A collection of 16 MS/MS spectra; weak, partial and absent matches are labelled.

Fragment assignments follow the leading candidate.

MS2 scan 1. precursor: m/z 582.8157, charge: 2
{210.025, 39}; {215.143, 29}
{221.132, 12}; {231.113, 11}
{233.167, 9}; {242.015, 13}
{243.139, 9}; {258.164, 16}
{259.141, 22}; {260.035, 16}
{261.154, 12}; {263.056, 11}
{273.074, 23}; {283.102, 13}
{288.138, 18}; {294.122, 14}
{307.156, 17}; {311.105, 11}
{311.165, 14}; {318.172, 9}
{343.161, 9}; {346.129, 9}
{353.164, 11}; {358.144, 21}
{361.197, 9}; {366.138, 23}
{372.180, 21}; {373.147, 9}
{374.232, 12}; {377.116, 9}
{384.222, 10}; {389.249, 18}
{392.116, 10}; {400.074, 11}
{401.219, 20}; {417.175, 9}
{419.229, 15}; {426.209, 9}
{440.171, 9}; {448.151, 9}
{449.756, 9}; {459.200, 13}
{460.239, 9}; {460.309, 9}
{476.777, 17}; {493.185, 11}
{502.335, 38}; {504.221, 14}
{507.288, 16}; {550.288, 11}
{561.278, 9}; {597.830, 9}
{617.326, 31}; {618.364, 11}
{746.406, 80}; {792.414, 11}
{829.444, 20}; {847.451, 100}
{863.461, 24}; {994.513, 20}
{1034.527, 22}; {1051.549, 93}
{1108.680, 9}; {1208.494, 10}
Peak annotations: 259.141 y2-NH3, 389.249 y3, 401.219 b4-H2O, 419.229 b4, 502.335 y4, 746.406 y6, 829.444 y7-H2O, 847.451 y7, 994.513 y8, 1034.527 y9-NH3, 1051.549 y9
Shortlist: {"IGFTEDLITR": "confident, 99%"}
Modifications: none | Taxon: Saccharomyces cerevisiae | Order taken from the database: E5-D6, I8-R10

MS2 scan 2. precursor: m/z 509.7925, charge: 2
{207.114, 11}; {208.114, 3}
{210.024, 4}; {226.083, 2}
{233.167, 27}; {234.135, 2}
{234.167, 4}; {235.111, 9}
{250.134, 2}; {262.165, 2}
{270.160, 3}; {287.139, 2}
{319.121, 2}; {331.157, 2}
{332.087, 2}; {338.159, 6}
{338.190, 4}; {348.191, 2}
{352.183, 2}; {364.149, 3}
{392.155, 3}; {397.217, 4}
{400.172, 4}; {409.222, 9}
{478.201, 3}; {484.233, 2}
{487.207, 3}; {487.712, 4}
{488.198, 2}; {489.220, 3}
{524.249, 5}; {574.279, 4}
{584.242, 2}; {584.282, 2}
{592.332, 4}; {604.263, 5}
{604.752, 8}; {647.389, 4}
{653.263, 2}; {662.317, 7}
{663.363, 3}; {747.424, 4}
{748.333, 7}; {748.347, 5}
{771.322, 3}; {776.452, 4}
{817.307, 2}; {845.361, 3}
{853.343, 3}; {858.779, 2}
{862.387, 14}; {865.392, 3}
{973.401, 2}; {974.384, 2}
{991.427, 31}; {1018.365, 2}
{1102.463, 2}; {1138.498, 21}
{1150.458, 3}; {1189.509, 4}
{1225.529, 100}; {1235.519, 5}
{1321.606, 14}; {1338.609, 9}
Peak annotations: 592.332 y6, 663.363 y7, 776.452 y8
Shortlist: {"LELASSGLTK": "fairly confident, 90%"}
Modifications: none | Taxon: Saccharomyces cerevisiae | Order taken from the database: L1-E2, S5-K10

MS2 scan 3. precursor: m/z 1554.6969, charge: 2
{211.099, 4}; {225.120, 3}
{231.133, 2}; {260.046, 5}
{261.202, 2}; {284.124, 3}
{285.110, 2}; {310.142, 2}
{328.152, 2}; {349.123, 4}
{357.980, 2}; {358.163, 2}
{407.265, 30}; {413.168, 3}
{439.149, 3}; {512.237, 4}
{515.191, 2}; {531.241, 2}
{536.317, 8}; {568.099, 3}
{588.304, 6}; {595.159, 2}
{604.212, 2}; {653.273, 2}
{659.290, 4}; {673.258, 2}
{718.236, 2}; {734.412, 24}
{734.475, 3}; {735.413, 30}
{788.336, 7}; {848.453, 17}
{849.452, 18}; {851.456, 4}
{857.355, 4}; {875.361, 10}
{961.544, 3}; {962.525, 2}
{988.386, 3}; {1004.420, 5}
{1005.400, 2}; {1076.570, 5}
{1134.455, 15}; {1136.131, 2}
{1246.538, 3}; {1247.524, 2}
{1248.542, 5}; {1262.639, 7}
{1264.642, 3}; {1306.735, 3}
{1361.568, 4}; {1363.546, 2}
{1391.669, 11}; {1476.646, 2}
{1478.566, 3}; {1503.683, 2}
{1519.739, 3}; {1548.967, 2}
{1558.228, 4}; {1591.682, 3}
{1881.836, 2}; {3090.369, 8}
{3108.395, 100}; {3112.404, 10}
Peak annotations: 310.142 int PTE-H2O, 328.152 int PTE, 358.163 int ELD, 407.265 y3, 512.237 b5-H2O, 536.317 y4, 588.304 int PTEFL, 659.290 b6, 734.412 y6, 788.336 b7, 848.453 y7, 849.452 y7 13C, 857.355 b8-H2O, 875.361 b8, 961.544 y8, 1004.420 b9, 1076.570 y9, 1246.538 b11, 1262.639 y11, 1361.568 b12, 1391.669 y12, 1519.739 y13, 3108.395 precursor
Shortlist: {"VEATEEESEELDDIQEGEDINPTEFLK": "confident, 99%"}
Modifications: none | Taxon: Saccharomyces cerevisiae | Order taken from the database: V1-E6, E10-L11, D13-I14, G17-E18, P22-T23, F25-K27

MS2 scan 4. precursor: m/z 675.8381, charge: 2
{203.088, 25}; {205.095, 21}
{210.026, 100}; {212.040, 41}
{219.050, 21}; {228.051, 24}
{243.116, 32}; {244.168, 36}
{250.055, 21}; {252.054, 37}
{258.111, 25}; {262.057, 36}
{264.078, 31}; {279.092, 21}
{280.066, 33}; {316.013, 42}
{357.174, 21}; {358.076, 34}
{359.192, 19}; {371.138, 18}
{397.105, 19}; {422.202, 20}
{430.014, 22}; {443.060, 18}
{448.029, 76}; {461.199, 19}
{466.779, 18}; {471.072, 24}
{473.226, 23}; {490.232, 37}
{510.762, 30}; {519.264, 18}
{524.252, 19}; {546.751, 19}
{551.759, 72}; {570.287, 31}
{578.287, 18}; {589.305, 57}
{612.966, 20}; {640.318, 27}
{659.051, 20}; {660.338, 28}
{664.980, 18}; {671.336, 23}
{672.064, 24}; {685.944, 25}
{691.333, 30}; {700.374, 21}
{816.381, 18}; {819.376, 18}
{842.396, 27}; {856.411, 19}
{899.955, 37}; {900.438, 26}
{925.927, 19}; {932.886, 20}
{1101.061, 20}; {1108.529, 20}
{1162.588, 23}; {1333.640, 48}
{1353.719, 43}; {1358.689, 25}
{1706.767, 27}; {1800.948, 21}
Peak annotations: 244.168 y2, 359.192 y3, 490.232 y4, 589.305 y5, 660.338 y6, 691.333 b6, 1162.588 y10
Shortlist: {"STFNQIAVMDPK": "fairly confident, 90%"}
Modifications: none | Taxon: Saccharomyces cerevisiae | Order taken from the database: S1-T2, F3-I6, P11-K12

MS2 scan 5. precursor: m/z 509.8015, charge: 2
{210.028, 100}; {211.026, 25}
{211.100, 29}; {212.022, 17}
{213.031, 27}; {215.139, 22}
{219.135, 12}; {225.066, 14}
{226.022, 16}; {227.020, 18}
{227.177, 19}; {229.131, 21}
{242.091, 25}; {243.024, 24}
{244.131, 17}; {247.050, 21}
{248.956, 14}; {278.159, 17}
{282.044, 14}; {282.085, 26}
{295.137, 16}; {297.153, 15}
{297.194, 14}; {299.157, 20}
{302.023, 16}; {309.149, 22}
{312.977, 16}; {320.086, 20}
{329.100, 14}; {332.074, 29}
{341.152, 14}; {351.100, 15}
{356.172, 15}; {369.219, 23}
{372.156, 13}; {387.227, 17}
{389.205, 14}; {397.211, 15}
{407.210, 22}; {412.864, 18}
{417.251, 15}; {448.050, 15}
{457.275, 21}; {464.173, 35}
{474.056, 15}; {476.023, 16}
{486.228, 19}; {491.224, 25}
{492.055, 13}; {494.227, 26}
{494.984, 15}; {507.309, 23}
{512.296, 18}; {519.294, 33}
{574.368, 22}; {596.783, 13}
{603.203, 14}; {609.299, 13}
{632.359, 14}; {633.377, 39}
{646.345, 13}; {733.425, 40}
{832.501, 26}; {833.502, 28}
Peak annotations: 278.159 y2, 369.219 b4-H2O, 387.227 b4, 457.275 y8-H2O(2+), 519.294 y4, 733.425 y6, 832.501 y7, 833.502 y7 13C
Shortlist: {"SVVTLLQMK": "fairly confident, 90%"}
Modifications: none | Taxon: Saccharomyces cerevisiae | Order taken from the database: S1-V2, L6-Q7, M8-K9

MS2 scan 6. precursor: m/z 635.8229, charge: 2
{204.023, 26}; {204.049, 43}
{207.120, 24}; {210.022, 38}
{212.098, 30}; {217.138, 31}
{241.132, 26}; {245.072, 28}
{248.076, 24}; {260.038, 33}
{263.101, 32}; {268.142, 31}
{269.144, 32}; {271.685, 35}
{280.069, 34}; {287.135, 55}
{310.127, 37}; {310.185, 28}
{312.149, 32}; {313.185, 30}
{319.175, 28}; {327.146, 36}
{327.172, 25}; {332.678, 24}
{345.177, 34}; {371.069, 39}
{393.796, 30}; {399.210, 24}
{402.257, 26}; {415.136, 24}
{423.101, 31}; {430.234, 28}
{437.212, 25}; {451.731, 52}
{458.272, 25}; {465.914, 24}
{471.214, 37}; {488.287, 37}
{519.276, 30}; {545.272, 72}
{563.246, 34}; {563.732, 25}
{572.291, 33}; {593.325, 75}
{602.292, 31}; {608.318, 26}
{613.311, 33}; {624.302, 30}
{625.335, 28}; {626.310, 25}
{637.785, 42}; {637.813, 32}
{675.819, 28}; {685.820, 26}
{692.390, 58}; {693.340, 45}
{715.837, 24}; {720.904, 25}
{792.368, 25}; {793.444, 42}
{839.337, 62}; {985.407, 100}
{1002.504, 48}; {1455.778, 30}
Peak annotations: 625.335 y5
Shortlist: {"FSPNSLVYTSR": "tentative, 60%", "another sequence or form": "tentative, 40%"}

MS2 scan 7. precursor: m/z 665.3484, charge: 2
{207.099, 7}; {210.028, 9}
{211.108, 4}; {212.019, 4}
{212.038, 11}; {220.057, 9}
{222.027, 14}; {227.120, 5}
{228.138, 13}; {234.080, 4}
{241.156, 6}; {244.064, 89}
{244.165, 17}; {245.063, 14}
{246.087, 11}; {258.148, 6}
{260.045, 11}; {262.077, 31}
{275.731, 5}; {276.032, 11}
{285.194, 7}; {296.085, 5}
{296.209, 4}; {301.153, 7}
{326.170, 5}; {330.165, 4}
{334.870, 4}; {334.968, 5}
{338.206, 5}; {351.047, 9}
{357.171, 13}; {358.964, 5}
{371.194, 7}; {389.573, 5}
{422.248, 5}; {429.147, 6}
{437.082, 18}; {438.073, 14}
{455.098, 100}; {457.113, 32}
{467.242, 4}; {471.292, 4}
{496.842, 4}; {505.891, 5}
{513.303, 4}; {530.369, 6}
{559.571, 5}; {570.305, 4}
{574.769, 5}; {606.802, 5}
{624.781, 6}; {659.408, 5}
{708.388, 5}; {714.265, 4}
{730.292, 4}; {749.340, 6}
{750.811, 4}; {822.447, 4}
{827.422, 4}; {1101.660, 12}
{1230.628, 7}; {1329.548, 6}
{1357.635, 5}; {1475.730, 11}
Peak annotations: 211.108 b2-NH3, 228.138 b2, 357.171 b3, 606.802 y10-H2O(2+), 1230.628 y10
Shortlist: {"VQEINEEDILK": "fairly confident, 90%"}
Modifications: none | Taxon: Saccharomyces cerevisiae | Order taken from the database: I4-K11

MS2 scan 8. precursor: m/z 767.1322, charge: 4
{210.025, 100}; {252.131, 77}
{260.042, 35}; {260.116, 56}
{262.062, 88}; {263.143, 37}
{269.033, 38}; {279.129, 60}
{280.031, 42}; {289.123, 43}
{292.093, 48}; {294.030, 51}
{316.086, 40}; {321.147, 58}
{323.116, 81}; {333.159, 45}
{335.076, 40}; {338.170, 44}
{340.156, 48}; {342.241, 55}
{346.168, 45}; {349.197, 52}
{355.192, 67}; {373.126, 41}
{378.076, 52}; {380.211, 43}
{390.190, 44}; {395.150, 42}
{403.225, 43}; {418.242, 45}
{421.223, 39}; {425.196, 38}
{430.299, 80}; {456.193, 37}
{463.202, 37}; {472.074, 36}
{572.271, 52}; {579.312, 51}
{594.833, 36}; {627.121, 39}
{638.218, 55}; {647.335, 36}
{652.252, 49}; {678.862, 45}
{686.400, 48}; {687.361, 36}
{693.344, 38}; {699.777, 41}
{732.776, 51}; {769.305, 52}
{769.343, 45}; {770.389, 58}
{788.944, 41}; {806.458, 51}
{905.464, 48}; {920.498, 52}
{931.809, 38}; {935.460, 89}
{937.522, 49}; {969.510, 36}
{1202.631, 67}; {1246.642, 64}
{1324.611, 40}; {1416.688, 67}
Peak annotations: 403.225 y7-H2O(2+), 572.271 y9(2+), 686.400 y6, 693.344 y26(4+), 905.464 b19(2+), 935.460 b9
Shortlist: {"ASHPAINLMAGGTAGLFEALC[Carbamidomethyl]C[Carbamidomethyl]HPLDTIK": "tentative, 60%", "another sequence or form": "tentative, 40%"}

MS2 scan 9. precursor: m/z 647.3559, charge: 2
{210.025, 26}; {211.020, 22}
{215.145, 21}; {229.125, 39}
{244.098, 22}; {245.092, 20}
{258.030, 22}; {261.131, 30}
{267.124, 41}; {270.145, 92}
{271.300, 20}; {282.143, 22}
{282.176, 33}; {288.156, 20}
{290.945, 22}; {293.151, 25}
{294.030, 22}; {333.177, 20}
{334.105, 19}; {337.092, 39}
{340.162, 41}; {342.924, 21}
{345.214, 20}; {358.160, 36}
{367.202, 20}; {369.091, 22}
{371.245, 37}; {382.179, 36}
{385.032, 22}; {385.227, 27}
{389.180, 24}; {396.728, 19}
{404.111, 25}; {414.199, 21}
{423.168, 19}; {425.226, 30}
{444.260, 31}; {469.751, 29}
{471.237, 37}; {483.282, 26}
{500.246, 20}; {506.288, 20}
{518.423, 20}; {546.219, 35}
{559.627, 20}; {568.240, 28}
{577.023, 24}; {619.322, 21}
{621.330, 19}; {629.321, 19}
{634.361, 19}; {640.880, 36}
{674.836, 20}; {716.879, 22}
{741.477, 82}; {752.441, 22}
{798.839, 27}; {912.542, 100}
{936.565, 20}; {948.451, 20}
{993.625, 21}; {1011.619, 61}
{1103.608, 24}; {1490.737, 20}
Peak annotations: 358.160 b3, 471.237 b4, 634.361 y5-NH3, 752.441 y6, 936.565 y8
Shortlist: {"DIELATSYLIR": "fairly confident, 90%"}
Modifications: none | Taxon: Saccharomyces cerevisiae | Order taken from the database: D1-E3, T6-R11

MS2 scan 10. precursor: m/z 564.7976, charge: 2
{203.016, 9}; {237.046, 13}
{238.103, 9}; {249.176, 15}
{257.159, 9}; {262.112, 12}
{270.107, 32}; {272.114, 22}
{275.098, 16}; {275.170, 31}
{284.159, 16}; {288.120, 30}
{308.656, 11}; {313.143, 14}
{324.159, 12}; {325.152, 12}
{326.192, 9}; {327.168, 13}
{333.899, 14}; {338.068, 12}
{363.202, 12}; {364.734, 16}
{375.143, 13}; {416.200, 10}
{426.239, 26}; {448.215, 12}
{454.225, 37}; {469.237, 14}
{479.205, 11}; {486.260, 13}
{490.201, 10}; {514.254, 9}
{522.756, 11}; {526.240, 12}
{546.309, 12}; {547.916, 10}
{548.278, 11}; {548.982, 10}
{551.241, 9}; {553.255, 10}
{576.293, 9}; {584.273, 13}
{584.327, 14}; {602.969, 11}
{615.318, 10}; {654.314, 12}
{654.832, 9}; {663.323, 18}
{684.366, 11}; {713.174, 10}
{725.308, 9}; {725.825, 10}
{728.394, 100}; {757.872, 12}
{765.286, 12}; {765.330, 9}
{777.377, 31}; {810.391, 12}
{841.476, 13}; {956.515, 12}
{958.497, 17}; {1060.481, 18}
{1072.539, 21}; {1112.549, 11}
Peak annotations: 257.159 y2-H2O, 270.107 b3-H2O, 275.170 y2, 288.120 b3, 486.260 y4-NH3, 728.394 y6, 841.476 y7, 956.515 y8
Shortlist: {"ATDLPQEVQK": "fairly confident, 90%"}
Modifications: none | Taxon: Saccharomyces cerevisiae | Order taken from the database: A1-T2, P5-V8, Q9-K10

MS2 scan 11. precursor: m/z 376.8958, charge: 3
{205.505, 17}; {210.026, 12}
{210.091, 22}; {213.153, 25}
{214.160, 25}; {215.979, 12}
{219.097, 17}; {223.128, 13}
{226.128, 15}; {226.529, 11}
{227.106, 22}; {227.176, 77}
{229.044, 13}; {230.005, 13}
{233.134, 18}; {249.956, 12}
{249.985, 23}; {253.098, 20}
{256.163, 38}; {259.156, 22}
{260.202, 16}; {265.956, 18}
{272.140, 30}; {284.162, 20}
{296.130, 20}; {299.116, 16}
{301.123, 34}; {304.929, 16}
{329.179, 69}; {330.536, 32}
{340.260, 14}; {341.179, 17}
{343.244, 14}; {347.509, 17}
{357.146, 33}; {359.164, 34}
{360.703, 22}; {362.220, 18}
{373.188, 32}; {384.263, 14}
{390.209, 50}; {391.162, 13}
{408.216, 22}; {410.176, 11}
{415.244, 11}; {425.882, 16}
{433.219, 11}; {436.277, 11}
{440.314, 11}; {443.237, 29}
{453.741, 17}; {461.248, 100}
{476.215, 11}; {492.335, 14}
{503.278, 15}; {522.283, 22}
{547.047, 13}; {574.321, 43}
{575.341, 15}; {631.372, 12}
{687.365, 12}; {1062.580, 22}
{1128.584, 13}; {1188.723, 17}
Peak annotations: 227.176 b2, 272.140 y2-NH3, 329.179 int LSQ, 340.260 b3, 373.188 y3-NH3, 390.209 y3, 443.237 y4-H2O, 461.248 y4
Shortlist: {"LLLSQLATNR": "confident, 99%"}
Modifications: none | Taxon: Saccharomyces cerevisiae | Order taken from the database: S4-L6, T8-R10

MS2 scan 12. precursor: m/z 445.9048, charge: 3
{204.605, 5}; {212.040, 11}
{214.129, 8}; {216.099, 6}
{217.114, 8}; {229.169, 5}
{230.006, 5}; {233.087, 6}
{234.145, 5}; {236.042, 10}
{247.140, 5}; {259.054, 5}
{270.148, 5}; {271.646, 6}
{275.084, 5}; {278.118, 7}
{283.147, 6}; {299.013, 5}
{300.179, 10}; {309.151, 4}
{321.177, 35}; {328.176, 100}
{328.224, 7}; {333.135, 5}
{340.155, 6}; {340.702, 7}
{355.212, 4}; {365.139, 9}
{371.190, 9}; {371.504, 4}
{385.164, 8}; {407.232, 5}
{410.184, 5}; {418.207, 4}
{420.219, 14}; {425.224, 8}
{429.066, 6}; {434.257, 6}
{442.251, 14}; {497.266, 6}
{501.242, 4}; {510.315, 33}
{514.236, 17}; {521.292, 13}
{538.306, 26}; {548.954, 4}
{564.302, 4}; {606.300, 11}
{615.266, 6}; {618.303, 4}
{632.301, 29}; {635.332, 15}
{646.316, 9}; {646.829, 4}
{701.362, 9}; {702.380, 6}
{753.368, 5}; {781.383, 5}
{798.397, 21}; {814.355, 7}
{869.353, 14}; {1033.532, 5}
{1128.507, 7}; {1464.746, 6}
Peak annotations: 204.605 b4-NH3(2+), 214.129 b2, 234.145 y2, 300.179 a3, 321.177 y3, 328.176 b3, 425.224 b4, 434.257 y4, 510.315 a5, 521.292 y5, 538.306 b5, 618.303 y6-NH3, 635.332 y6, 701.362 b6, 781.383 y7-NH3, 798.397 y7
Shortlist: {"GRNPIYNSLSSK": "confident, 99%"}
Modifications: none | Taxon: Saccharomyces cerevisiae | Order taken from the database: G1-R2, S11-K12

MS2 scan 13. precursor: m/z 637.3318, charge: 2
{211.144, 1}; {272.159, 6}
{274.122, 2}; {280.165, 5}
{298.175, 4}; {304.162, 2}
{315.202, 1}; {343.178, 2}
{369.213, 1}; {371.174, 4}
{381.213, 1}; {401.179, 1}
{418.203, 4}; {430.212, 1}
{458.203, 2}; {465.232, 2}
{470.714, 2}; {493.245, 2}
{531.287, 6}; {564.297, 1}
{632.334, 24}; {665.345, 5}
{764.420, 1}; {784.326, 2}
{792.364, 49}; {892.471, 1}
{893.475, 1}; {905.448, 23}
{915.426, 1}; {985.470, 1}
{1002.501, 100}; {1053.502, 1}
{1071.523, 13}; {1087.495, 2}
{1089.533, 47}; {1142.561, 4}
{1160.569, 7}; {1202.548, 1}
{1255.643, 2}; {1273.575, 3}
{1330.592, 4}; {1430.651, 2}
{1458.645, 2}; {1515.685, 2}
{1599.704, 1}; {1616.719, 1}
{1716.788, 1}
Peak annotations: 211.144 int PL, 272.159 b3, 274.122 int LC[Carbamidomethyl], 280.165 int SPL-H2O, 298.175 int SPL, 304.162 y2, 369.213 b4, 371.174 int PLC[Carbamidomethyl], 401.179 y3-NH3, 418.203 y3, 458.203 int SPLC[Carbamidomethyl], 493.245 y8-NH3(2+), 531.287 y4, 632.334 y5, 792.364 y6, 905.448 y7, 985.470 y8-NH3, 1002.501 y8, 1071.523 y9-H2O, 1089.533 y9, 1142.561 y10-H2O, 1160.569 y10
Shortlist: {"IASPLC[Carbamidomethyl]TLNER": "confident, 99%"}
Modifications: carbamidomethylation on C6 | Taxon: Saccharomyces cerevisiae | Order taken from the database: E10-R11

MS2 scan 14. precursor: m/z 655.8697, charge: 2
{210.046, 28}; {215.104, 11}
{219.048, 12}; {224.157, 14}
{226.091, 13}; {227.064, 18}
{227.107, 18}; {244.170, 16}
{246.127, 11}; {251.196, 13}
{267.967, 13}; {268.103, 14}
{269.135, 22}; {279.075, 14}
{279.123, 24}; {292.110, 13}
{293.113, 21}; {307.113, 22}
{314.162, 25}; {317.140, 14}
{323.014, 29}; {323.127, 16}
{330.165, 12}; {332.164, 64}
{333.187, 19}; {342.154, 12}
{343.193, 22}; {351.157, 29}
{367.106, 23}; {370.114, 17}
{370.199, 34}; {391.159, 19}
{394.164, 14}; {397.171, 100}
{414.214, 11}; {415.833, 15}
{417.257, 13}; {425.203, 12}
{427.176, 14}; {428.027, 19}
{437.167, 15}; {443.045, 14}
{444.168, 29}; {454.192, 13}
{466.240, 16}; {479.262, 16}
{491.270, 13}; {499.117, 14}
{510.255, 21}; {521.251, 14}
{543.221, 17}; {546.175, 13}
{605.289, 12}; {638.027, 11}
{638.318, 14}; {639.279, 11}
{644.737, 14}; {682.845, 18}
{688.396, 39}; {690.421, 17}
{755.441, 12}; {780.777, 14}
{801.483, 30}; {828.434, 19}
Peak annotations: 227.064 b2, 244.170 y2, 323.127 b3-NH3, 397.171 b4, 510.255 b5, 688.396 y6, 801.483 y7
Shortlist: {"[Gln->pyro-Glu]-QDLGLLPAYIPK": "fairly confident, 90%"}
Modifications: cyclisation to pyroglutamate on the N-terminus | Taxon: Saccharomyces cerevisiae | Order taken from the database: Q1-D2, L3-G4, P7-I10, P11-K12

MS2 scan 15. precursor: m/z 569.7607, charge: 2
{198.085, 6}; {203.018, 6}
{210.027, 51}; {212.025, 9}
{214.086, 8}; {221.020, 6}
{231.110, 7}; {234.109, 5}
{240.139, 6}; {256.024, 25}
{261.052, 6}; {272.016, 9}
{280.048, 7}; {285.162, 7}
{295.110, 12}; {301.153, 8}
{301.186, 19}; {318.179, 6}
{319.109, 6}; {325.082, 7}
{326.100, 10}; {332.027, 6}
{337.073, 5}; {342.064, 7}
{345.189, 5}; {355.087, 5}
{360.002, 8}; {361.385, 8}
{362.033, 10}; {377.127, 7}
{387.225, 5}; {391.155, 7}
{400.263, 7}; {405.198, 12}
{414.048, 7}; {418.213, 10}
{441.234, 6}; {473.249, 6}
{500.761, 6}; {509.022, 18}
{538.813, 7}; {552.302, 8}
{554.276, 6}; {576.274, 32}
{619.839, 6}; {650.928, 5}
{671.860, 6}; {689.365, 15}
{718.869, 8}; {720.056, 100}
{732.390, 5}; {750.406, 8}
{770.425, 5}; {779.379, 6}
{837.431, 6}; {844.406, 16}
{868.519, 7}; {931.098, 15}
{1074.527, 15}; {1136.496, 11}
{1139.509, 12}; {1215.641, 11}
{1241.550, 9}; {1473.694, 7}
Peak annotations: 295.110 b2, 405.198 y3, 844.406 y6
Shortlist: {"FM[Oxidation]YLYEEK": "leaning, 80%", "another sequence or form": "doubtful, 20%"}

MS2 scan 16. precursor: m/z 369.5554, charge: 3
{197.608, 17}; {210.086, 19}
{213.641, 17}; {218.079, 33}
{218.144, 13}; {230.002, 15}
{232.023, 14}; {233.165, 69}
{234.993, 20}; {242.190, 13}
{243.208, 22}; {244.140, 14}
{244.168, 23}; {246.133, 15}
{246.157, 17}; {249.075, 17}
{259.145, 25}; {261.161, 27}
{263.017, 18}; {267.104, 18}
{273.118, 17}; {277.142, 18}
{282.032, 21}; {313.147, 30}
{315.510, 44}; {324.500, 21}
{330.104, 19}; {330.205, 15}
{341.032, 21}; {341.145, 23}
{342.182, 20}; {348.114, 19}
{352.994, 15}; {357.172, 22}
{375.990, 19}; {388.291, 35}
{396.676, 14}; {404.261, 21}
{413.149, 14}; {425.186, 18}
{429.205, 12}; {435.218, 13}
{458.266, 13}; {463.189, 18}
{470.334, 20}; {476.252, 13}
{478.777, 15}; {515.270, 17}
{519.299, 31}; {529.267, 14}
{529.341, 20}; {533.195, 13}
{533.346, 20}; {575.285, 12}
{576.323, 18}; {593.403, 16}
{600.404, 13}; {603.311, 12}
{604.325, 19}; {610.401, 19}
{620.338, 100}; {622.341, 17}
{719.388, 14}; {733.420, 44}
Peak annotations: 404.261 y3, 458.266 b8-NH3(2+), 603.311 y5-NH3, 620.338 y5, 733.420 y6
Shortlist: {"LLFITDKTR": "leaning, 75%", "another sequence or form": "doubtful, 25%"}

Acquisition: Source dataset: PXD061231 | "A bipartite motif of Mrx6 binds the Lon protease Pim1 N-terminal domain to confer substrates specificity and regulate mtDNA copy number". This one is from Saccharomyces cerevisiae. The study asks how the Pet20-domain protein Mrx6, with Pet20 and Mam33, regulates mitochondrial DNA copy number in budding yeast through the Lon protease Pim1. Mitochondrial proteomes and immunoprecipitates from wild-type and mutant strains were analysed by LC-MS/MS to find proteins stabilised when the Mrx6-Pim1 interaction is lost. The peptides come from proteins digested with trypsin. Measured on impact II. Charge deconvolution was applied to those fragments whose charge was readable.